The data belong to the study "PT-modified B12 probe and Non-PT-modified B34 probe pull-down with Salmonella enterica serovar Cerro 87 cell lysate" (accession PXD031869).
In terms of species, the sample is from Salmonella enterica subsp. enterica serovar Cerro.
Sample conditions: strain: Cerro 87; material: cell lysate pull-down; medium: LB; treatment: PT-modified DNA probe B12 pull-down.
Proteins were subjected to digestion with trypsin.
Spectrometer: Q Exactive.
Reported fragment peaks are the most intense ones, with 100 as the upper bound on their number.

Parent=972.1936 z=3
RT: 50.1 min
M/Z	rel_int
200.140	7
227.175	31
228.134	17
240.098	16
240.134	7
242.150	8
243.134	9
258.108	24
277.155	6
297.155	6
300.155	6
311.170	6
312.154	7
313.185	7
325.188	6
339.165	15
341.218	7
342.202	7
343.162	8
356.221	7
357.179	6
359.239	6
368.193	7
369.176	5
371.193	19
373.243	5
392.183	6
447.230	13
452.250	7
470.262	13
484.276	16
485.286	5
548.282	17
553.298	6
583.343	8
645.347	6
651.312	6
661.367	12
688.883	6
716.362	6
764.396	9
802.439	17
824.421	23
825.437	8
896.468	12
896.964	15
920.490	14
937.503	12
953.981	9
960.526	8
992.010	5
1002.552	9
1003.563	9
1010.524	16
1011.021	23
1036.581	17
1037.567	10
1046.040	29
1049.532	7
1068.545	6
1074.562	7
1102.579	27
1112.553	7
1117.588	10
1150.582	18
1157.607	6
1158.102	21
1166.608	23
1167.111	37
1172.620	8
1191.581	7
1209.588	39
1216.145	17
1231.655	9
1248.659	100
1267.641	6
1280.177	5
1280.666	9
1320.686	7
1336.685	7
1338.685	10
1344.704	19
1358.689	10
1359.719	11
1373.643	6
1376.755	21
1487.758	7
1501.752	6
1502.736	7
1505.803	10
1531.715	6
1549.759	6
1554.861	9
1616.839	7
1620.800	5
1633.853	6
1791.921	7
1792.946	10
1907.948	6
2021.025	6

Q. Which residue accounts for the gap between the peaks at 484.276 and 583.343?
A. With a residue mass of 99.068, valine (V) matches the gap of 99.067.

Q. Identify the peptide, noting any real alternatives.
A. ILEQVQLALDSAQEKPDVIYLTGGSAR [very high, 99%]

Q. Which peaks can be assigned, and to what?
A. 447.230 is y5, 548.282 is y6, 661.367 is y7, 824.421 is y8, 937.503 is y9, 1036.581 is y10, 1248.659 is y12, 1376.755 is y13, 688.883 is y13²⁺, 1505.803 is y14, 1633.853 is y15, 1791.921 is y17, 896.468 is y17²⁺, 953.981 is y18²⁺, 1010.524 is y19²⁺, 1046.040 is y20²⁺, 1102.579 is y21²⁺, 1166.608 is y22²⁺, 1216.145 is y23²⁺, 1280.177 is y24²⁺, 1344.704 is y25²⁺, 227.175 is b2, 356.221 is b3, 484.276 is b4, 583.343 is b5, 920.490 is y9-NH3, 1359.719 is y13-NH3, 1616.839 is y15-NH3, 1157.607 is y22-H2O²⁺, 1158.102 is y22-NH3²⁺, 825.437 is b15-NH3²⁺, 1037.567 is b19-NH3²⁺, 200.140 is internal-QV-CO, 228.134 is internal-QV, 240.098 is internal-EQ-H2O, 242.150 is internal-QL, 243.134 is internal-LE, 258.108 is internal-EQ, 277.155 is internal-IY, 300.155 is internal-ALD, 312.154 is internal-PDV, 313.185 is internal-QLA, 339.165 is internal-EQV-H2O, 341.218 is internal-VQL, 357.179 is internal-EQV, 371.193 is internal-LEQ, 470.262 is internal-LEQV, 896.964 is y17²⁺ M+1, 1011.021 is y19²⁺ M+1, 1167.111 is y22²⁺ M+1